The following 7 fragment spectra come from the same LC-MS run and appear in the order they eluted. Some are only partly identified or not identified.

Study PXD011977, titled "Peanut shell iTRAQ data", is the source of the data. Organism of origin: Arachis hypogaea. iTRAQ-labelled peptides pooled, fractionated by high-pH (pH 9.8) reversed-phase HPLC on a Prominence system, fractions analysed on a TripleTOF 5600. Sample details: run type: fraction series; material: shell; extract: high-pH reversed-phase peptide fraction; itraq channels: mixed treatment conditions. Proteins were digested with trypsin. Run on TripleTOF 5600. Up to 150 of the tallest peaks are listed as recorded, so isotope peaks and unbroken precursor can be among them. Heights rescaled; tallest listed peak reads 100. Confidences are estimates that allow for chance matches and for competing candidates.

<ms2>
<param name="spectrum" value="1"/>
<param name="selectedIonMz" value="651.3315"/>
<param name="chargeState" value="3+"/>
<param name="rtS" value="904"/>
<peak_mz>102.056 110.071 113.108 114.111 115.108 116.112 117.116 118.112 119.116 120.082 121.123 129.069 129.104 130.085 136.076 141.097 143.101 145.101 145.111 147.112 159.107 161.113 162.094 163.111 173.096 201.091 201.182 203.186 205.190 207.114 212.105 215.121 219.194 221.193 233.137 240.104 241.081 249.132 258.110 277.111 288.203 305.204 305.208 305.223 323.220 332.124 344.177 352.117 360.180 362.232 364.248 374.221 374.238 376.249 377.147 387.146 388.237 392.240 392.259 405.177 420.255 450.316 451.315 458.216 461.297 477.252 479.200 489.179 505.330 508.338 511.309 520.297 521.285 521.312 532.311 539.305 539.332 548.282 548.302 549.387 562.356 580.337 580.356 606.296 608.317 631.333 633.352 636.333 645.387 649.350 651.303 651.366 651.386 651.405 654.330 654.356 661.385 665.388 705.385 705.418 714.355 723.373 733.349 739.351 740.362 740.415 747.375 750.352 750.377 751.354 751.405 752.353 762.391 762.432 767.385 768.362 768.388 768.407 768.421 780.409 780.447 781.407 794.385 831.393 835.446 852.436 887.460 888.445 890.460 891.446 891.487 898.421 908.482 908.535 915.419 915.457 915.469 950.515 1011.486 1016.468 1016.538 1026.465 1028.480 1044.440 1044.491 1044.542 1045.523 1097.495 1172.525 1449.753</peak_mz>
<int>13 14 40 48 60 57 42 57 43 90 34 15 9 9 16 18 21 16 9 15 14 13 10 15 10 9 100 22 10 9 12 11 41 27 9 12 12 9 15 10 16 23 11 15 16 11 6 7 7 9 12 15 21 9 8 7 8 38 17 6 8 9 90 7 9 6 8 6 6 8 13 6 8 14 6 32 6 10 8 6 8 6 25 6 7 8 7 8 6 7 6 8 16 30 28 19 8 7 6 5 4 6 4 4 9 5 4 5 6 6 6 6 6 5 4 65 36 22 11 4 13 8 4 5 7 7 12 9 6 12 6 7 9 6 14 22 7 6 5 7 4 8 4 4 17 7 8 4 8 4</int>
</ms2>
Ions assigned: y1 = 451.315, y5 = 908.535, b1 = 392.240, b2 = 521.285, b3 = 608.317, b4 = 768.362, b5 = 915.419, b6 = 1044.440, b6-H2O = 1026.465, a1 = 364.248, a6 = 1016.468, Imm-E = 102.056, reporter ion = 113.108, reporter ion = 114.111, reporter ion = 115.108, reporter ion = 116.112, reporter ion = 117.116, reporter ion = 118.112, reporter ion = 119.116, reporter ion = 121.123
Proposed peptide: (+304.21)-SESC(+57.02)FENLETK(+304.21)
Est. probability: 60%
Competing matches: (+304.21)-SESC(+57.02)FENLTEK(+304.21) [5%]
The peaks leave doubt about the order of one residue pair.

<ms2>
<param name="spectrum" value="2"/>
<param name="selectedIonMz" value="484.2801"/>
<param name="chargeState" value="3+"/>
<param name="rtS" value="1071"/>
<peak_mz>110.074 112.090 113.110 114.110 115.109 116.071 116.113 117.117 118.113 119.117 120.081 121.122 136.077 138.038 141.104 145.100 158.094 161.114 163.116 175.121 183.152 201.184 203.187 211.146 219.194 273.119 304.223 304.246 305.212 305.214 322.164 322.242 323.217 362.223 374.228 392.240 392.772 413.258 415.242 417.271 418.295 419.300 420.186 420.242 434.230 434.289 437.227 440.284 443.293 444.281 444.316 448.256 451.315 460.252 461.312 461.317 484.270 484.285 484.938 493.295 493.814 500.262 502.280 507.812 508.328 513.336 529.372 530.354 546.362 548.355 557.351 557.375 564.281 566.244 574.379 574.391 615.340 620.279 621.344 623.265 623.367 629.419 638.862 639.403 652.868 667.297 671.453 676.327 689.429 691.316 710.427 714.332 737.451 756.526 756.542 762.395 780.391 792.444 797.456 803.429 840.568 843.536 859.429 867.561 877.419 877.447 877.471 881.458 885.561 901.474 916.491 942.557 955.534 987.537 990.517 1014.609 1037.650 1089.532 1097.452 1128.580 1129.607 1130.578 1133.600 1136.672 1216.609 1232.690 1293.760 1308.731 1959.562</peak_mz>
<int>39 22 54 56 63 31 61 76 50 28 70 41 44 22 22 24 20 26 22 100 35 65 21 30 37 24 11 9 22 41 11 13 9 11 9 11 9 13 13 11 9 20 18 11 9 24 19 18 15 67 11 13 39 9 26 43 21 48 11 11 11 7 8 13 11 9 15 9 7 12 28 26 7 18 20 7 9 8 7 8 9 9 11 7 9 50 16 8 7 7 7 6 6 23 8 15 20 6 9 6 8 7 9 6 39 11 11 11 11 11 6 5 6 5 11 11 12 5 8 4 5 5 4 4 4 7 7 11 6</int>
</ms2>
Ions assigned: y1 = 175.121, y4 = 566.244, y5 = 667.297, y6 = 780.391, y7 = 877.447, y8 = 990.517, b1 = 461.312, b2 = 574.391, b3 = 671.453, b4(2+) = 392.772, b5(2+) = 443.293, b6 = 1014.609, b6(2+) = 507.812, b8(2+) = 638.862, y1-NH3 = 158.094, y2-NH3 = 273.119, y3-NH3 = 420.186, y7-H2O = 859.429, b2-NH3 = 557.375, b5-H2O = 867.561, b5-H2O(2+) = 434.289, intact tag = 305.212, reporter ion = 113.110, reporter ion = 114.110, reporter ion = 115.109, reporter ion = 116.113, reporter ion = 117.117, reporter ion = 118.113, reporter ion = 119.117, reporter ion = 121.122
Proposed peptide: (+304.21)-RLPLTEFDR
Est. probability: 99%
Competing matches: none close
Modified residues: an iTRAQ 8-plex tag on the N-terminus | Intensity explained: 37% | Bond coverage: 7 of 8 | Source protein: Phosphotransferase (Ahy_B06g079825, A0A444YG84)

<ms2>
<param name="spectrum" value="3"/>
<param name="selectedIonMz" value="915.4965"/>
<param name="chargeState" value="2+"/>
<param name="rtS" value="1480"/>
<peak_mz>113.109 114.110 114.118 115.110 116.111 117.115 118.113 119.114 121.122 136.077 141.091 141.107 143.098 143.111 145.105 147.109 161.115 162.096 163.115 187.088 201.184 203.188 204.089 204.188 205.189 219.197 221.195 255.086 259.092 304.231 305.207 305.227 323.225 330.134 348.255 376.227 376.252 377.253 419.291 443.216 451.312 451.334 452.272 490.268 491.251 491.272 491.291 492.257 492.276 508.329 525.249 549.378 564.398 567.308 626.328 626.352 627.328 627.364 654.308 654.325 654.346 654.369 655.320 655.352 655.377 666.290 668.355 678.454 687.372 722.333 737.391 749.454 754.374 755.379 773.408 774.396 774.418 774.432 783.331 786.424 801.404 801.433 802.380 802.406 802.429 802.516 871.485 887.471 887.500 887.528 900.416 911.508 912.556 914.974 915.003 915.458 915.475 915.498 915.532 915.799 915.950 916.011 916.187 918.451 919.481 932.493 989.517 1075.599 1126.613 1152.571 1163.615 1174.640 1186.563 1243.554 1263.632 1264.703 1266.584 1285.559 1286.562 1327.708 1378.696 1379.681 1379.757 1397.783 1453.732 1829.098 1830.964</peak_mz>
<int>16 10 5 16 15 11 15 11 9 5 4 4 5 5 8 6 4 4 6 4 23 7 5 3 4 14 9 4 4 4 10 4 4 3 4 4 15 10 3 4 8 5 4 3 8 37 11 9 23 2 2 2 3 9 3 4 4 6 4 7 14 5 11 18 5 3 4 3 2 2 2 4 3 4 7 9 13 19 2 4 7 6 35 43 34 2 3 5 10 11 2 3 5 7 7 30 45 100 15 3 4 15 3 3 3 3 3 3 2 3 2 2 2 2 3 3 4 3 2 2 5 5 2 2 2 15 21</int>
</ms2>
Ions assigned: y1 = 451.312, y2 = 564.398, y3 = 678.454, y5 = 912.556, y6 = 1075.599, y9 = 1378.696, b1 = 452.272, b2 = 567.308, b3 = 668.355, b4 = 755.379, b5 = 918.451, b7 = 1152.571, b8 = 1266.584, b9 = 1379.681, b4-H2O = 737.391, p(2+) = 915.498, Imm-Y = 136.077, reporter ion = 113.109, reporter ion = 114.110, reporter ion = 114.118, reporter ion = 115.110, reporter ion = 116.111, reporter ion = 117.115, reporter ion = 118.113, reporter ion = 119.114, reporter ion = 121.122
Proposed peptide: (+304.21)-FDTSYYANLK(+304.21)
Est. probability: 90%
Competing matches: none close
Modified residues: an iTRAQ 8-plex tag on the N-terminus and an iTRAQ 8-plex tag on K10 | Intensity explained: 26% | Bond coverage: 8 of 9 | Source protein: Peroxidase (Ahy_B10g101273, A0A444WZA2)

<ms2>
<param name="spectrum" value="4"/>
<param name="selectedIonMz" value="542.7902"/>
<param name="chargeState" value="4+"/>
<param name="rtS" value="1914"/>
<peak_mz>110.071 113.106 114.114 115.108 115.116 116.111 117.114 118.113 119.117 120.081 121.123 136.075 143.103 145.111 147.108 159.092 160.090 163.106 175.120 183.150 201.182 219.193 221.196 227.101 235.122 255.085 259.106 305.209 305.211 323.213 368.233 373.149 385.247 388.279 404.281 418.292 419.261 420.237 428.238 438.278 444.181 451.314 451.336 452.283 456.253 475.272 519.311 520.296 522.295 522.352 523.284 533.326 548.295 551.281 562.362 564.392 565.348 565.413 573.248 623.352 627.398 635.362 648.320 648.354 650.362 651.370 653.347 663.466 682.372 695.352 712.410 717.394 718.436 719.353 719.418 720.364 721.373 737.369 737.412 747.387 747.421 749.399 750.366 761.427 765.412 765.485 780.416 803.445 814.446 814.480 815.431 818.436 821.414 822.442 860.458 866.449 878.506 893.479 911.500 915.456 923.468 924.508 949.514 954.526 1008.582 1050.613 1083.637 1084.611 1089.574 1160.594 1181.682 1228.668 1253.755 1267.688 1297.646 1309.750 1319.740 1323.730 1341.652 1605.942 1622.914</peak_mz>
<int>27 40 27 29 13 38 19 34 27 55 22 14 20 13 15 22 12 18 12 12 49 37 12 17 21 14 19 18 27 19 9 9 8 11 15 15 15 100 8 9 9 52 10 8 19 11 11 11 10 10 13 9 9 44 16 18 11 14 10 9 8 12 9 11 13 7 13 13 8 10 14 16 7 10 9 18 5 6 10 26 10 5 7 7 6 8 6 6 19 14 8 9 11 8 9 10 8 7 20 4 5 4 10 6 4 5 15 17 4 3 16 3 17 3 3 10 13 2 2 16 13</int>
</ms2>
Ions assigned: y1 = 175.120, y3 = 385.247, y7 = 717.394, y8 = 814.446, y9 = 911.500, y9(2+) = 456.253, y10 = 1008.582, b1 = 420.237, b2 = 551.281, b3 = 648.320, b4 = 747.387, b8 = 1160.594, y3-NH3 = 368.233, y4-H2O = 438.278, y17-NH3(2+) = 866.449, a2 = 523.284, intact tag = 305.209, reporter ion = 113.106, reporter ion = 114.114, reporter ion = 115.108, reporter ion = 115.116, reporter ion = 116.111, reporter ion = 117.114, reporter ion = 118.113, reporter ion = 119.117, reporter ion = 121.123
Proposed peptide: (+304.21)-DMPVLQDGPPPGGFAPIR
Est. probability: 99%
Competing matches: none close
Modified residues: an iTRAQ 8-plex tag on the N-terminus | Intensity explained: 33% | Bond coverage: 10 of 17

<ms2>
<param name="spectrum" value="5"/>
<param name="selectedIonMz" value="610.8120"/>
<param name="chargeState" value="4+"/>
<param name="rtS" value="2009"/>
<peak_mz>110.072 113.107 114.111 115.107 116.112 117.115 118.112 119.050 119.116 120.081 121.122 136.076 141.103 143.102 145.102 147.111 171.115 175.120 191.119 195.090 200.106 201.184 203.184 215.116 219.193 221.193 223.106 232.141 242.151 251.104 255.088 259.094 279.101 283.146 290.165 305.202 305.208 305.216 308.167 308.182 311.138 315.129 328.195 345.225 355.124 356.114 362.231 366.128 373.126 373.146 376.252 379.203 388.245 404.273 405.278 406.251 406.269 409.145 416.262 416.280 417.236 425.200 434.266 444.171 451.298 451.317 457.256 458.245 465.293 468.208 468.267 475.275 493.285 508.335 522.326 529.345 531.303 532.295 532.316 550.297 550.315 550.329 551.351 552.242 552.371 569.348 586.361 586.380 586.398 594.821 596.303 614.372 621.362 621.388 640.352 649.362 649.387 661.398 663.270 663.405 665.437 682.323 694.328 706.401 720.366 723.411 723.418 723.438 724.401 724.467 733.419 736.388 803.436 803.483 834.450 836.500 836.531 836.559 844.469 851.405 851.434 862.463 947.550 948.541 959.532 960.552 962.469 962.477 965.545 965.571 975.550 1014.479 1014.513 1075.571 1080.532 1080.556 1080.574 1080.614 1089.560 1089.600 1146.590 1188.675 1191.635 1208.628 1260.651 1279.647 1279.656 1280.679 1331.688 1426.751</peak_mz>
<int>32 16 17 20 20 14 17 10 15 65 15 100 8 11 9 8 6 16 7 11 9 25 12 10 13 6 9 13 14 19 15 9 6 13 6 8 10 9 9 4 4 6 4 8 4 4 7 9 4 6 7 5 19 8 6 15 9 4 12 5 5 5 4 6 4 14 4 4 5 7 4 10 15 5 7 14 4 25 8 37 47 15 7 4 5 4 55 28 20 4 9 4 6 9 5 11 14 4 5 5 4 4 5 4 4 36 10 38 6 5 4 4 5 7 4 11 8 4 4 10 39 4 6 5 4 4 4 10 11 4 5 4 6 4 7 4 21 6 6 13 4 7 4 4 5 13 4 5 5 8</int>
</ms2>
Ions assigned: y1 = 175.120, y2 = 232.141, y3 = 345.225, y4 = 416.262, y5 = 529.345, y6 = 586.361, y7 = 723.418, y8 = 836.500, y9 = 965.545, y10 = 1080.574, y11 = 1208.628, y12 = 1279.656, y12(2+) = 640.352, y13 = 1426.751, b2 = 493.285, b3 = 550.315, b4 = 649.387, b6 = 851.434, b7 = 1014.513, y2-NH3 = 215.116, y3-NH3 = 328.195, y6-NH3 = 569.348, y7-NH3 = 706.401, y9-H2O = 947.550, y9-NH3 = 948.541, y11-NH3 = 1191.635, y11-NH3(2+) = 596.303, b2-H2O = 475.275, b3-H2O = 532.295, a2 = 465.293, a3 = 522.326, a4 = 621.388, int(GLA) = 242.151, int(YF-CO) = 283.146, int(YF) = 311.138, int(AQD) = 315.129, int(SDY) = 366.128, int(AQDE) = 444.171, Imm-H = 110.072, Imm-Y = 136.076, reporter ion = 113.107, reporter ion = 114.111, reporter ion = 115.107, reporter ion = 116.112, reporter ion = 117.115, reporter ion = 118.112, reporter ion = 119.116, reporter ion = 121.122
Proposed peptide: (+304.21)-TSGVSDYFAQDELHGLALGR
Est. probability: 99%
Competing matches: none close
Modified residues: an iTRAQ 8-plex tag on the N-terminus | Intensity explained: 45% | Bond coverage: 17 of 19 | Source protein: methylcrotonoyl-CoA carboxylase (Ahy_B10g103347, A0A444X3D6)

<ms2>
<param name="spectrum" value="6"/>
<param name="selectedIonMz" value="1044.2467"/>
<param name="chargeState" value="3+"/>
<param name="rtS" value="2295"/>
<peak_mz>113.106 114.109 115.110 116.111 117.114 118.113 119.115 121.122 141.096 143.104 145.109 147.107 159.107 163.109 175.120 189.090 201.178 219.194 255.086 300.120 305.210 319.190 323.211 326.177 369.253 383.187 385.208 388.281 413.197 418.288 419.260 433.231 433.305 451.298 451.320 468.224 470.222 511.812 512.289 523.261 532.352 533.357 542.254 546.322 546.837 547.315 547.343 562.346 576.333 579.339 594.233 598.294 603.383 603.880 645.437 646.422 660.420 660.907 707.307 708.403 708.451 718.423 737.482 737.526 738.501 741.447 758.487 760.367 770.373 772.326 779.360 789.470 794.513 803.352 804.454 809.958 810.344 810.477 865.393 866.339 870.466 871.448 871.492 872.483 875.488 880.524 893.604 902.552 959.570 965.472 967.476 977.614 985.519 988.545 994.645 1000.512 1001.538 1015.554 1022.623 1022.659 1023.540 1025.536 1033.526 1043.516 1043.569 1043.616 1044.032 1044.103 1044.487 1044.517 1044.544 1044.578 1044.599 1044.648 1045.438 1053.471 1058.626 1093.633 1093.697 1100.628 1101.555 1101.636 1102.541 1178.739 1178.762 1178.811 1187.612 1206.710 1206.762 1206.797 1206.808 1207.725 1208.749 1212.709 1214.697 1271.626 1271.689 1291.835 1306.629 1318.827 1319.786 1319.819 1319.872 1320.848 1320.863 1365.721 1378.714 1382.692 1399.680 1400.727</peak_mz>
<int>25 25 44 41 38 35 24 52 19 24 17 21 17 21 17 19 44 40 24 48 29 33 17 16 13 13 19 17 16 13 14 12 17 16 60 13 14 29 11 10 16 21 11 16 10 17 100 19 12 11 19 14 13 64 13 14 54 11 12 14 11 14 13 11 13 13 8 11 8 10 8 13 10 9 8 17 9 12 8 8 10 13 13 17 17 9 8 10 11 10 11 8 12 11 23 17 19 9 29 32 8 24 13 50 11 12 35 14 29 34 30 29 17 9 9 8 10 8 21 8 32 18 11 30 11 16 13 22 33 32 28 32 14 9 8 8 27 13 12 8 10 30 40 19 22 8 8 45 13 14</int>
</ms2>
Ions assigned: y1 = 451.320, y4 = 871.492, y5 = 1000.512, y6 = 1101.555, y8 = 1271.689, b1 = 737.526, b1(2+) = 369.253, b3 = 893.604, b4 = 1022.659, b5 = 1093.697, b5(2+) = 547.343, b6 = 1206.762, b6(2+) = 603.880, b7 = 1319.872, b7(2+) = 660.420, y1-H2O = 433.305, y2-NH3 = 562.346, y9-NH3 = 1382.692, a4 = 994.645, int(PSD) = 300.120, reporter ion = 113.106, reporter ion = 114.109, reporter ion = 115.110, reporter ion = 116.111, reporter ion = 117.114, reporter ion = 118.113, reporter ion = 119.115, reporter ion = 121.122
Proposed peptide: (+304.21)-K(+304.21)GVEALIPSDLQGLTEYEQK(+304.21)
Est. probability: 99%
Competing matches: none close
Modified residues: an iTRAQ 8-plex tag on the N-terminus, an iTRAQ 8-plex tag on K1 and an iTRAQ 8-plex tag on K20 | Intensity explained: 33% | Bond coverage: 11 of 19 | Source protein: malate dehydrogenase (Ahy_B01g056877, A0A445AZS1)

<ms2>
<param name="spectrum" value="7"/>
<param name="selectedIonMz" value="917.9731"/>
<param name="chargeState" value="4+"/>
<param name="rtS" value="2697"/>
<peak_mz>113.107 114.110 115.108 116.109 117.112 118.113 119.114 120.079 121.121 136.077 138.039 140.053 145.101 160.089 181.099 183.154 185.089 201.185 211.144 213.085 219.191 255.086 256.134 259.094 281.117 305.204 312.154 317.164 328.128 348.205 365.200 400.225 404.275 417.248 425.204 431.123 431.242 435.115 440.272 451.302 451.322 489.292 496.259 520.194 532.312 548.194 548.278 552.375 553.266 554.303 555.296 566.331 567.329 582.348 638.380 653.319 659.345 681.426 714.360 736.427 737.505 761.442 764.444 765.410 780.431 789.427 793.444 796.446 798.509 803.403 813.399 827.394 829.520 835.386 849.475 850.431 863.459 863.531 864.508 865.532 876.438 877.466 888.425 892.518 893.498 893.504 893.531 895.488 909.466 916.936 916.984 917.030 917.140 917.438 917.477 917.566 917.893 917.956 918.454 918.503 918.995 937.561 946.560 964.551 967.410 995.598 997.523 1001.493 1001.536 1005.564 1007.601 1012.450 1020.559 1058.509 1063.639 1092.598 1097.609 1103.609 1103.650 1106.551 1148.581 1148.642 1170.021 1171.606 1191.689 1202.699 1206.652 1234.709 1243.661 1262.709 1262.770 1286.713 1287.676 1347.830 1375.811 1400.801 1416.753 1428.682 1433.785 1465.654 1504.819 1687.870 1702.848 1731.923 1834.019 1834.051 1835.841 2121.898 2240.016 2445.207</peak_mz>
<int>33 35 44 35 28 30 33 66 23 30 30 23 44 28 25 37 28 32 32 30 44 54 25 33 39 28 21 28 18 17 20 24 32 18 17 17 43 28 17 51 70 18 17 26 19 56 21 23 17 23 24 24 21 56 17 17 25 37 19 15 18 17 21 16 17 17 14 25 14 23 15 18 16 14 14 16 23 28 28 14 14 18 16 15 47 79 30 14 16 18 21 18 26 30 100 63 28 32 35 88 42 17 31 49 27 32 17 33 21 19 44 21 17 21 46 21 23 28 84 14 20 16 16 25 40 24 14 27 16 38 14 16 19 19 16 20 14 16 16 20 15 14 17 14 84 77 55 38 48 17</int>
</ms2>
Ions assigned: y1 = 451.322, y2 = 582.348, y3 = 681.426, y4 = 796.446, y5 = 893.504, y7 = 1103.650, y8 = 1202.699, y10 = 1400.801, y11(2+) = 736.427, b2 = 185.089, b6 = 554.303, b8 = 764.444, b10 = 964.551, b11 = 1063.639, b11(2+) = 532.312, b12 = 1191.689, b13 = 1262.709, b14 = 1375.811, b15 = 1504.819, y9-NH3 = 1286.713, b10-H2O = 946.560, int(PDV) = 312.154, int(PIVTVQ) = 638.380, reporter ion = 113.107, reporter ion = 114.110, reporter ion = 115.108, reporter ion = 116.109, reporter ion = 117.112, reporter ion = 118.113, reporter ion = 119.114, reporter ion = 121.121
Proposed peptide: (+42.01)-AAAAARPIVTVQALEGDM(+15.99)ATDSAPTVPLPDVMK(+304.21)
Est. probability: 90%
Competing matches: none close
Modified residues: acetylation on the N-terminus, oxidation on M18 and an iTRAQ 8-plex tag on K33 | Intensity explained: 25% | Bond coverage: 18 of 32